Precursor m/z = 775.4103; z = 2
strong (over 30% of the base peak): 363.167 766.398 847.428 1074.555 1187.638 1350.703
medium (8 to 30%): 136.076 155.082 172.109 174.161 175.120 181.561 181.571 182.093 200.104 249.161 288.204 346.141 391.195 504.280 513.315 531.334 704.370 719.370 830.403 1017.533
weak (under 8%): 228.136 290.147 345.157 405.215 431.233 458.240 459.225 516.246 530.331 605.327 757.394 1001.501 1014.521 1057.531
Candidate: QAYLGK(+42.01)QNTITDR (90%)
Share of listed intensity explained: 80% | Bonds covered: 11 of 12 | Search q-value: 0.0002 | From protein: Calcium permeable stress-gated cation channel 1 (CSC1, Q06538) | Residues: 212-224 | Taxon: Saccharomyces cerevisiae | Neutral mass: 1548.806 Da
Peak annotations: 136.076 imm Y | 172.109 a2 | 175.120 y1 | 182.093 b2-H2O | 200.104 b2 | 228.136 GK(+42.01) internal | 290.147 y2 | 345.157 b3-H2O | 346.141 b3-NH3 | 363.167 b3 | 391.195 y3 | 405.215 AYLG internal | 458.240 b4-H2O | 459.225 b4-NH3 | 504.280 y4 | 516.246 b5-NH3 | 605.327 y5 | 719.370 y6 | 766.398 precursor-H2O++ | 830.403 y7-NH3 | 847.428 y7 | 1017.533 y8 | 1057.531 y9-NH3 | 1074.555 y9 | 1187.638 y10 | 1350.703 y11

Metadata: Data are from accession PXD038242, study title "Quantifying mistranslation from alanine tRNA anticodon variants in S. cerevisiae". Species of origin: Saccharomyces cerevisiae. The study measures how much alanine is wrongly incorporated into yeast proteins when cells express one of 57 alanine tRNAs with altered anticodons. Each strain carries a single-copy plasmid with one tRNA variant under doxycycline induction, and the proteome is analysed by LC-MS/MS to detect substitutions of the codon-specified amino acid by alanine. Conditions of this sample: material: cells; medium: medium lacking leucine and uracil. Enzyme: trypsin. Fragmentation by HCD; spectra measured on Orbitrap Eclipse.